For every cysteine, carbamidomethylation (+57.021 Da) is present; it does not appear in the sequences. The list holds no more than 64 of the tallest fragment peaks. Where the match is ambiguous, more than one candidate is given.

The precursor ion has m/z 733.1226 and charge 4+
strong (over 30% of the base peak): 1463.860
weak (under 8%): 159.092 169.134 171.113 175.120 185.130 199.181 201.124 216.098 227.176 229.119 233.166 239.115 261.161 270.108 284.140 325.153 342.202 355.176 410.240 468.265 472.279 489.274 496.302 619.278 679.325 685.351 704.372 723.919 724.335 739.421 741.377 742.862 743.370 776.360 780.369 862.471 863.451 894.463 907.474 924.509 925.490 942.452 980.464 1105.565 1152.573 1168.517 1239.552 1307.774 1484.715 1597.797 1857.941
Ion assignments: y7 (741.377), y4 (472.279), y16-NH3 (1857.941), y9-H2O(2+) (468.265), immonium W (159.092), b17-NH3(2+) (980.464), b7 (724.335), b2 (239.115), y15(2+) (894.463), b9 (942.452)
Leading candidate: THTQGQAFALSVFHHWQIVPGDPLDK 60%

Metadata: Sample: Danio rerio. Sample details: material: regenerating mandible tissue. Peptides were produced with trypsin as the protease. Recorded on Q Exactive HF. The software merged each recognised isotope cluster into one peak at charge 1.